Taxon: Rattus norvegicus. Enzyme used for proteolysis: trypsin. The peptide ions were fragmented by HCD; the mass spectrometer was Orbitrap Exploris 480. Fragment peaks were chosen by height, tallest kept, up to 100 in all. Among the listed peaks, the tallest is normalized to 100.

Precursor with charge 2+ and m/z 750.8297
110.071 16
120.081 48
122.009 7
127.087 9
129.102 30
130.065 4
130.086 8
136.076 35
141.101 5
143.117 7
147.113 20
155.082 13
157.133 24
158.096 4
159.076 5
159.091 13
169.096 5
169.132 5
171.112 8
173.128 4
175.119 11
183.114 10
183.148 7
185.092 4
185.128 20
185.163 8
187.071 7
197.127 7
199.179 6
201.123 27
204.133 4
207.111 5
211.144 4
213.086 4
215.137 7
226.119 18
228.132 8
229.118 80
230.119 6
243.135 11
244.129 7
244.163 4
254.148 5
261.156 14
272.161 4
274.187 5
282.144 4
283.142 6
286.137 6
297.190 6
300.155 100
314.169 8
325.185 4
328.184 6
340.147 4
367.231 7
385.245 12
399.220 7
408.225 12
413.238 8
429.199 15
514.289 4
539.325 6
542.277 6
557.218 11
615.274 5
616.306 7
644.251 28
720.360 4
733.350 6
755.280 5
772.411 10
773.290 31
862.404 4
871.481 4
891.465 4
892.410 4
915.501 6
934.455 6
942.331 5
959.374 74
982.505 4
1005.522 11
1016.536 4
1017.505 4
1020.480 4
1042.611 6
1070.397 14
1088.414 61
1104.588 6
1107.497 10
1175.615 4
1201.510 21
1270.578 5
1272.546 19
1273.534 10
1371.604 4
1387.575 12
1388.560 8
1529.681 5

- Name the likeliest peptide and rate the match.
  LDALEWESC(mmts)FNK [very strong, 99%]

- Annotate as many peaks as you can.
  - y1, 147.113
- y2, 261.156
- y3, 408.225
- y4, 557.218
- y5, 644.251
- y6, 773.290
- y7, 959.374
- y8, 1088.414
- y9, 1201.510
- y10, 1272.546
- y11, 1387.575
- b2, 229.118
- b3, 300.155
- b4, 413.238
- b5, 542.277
- y1-H2O, 129.102
- y1-NH3, 130.086
- y2-NH3, 244.129
- y6-H2O, 755.280
- y8-H2O, 1070.397
- b3-H2O, 282.144
- a2, 201.123
- a3, 272.161
- a4, 385.245
- a5, 514.289
- int AL-CO, 157.133
- int DA-CO, 159.076
- int AL, 185.128
- int DA, 187.071
- int LE-CO, 215.137
- int LE, 243.135
- int ALE, 314.169
- int DALE, 429.199
- Imm-F, 120.081
- Imm-W, 159.091

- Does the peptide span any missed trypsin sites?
  None.

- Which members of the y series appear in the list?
  y1, y2, y3, y4, y5, y6, y7, y8, y9, y10 and y11.

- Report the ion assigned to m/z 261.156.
  m/z 261.156 is due to y2, that is, the last 2 residues (NK), charge 1+.